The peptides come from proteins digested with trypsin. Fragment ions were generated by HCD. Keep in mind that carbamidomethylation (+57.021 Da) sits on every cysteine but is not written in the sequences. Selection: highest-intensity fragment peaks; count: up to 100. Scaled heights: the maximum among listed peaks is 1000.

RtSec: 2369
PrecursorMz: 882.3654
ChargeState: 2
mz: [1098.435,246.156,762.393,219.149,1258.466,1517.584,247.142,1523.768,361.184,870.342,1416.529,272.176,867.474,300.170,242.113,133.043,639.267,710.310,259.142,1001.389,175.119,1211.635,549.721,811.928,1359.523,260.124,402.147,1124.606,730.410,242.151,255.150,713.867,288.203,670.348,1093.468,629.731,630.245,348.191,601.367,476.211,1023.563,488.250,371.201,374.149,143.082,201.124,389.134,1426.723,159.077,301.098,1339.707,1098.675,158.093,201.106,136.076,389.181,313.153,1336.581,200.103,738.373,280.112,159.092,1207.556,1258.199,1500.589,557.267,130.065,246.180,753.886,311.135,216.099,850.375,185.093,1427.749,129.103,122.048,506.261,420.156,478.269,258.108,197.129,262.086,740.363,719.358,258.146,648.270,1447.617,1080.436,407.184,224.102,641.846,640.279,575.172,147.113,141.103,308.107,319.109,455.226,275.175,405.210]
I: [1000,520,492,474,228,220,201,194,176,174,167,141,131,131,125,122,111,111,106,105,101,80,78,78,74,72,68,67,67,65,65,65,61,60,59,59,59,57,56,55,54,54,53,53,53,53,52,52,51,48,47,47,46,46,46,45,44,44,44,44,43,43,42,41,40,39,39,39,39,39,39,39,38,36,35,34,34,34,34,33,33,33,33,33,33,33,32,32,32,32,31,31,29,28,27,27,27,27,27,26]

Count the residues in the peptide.
A total of 15 residues.

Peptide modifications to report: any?
No, nothing to report.

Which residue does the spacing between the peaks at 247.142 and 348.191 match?
The difference is 101.049, which corresponds to threonine (T), residue mass 101.048.

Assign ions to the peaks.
{"y1": 175.119, "y2": 246.156, "y3": 361.184, "y4": 476.211, "y5": 639.267, "y6": 710.310, "y7": 870.342, "y8": 1001.389, "y9": 1098.435, "y9²⁺": 549.721, "y10": 1258.466, "y10²⁺": 629.731, "y11": 1359.523, "y12": 1416.529, "y13": 1517.584, "b2": 247.142, "b3": 348.191, "b4": 405.210, "b5": 506.261, "y1-NH3": 158.093, "y9-H2O": 1080.436, "b5-H2O": 488.250, "a2": 219.149, "a5": 478.269, "internal TG": 159.077, "internal VT": 201.124, "internal TGT-H2O": 242.113, "internal VTG": 258.146, "internal TGT": 260.124, "internal TC": 262.086, "internal GTC-H2O": 301.098, "internal GTC": 319.109, "internal CPM": 389.134, "internal TGTC": 420.156, "Imm-C(cam)": 133.043, "Imm-Y": 136.076}

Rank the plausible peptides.
1. FVTGTCPMCAYDDAR - 0.99
Probable co-eluting peptide: AAVPSGASTGVHEALELR/2 at m/z 882.97, with b2 143.082, b3 242.151, y2 288.203, y5 601.367, y6 730.410, y7 867.474, y9 1023.563, y10 1124.606, y11 1211.635, y14 1426.723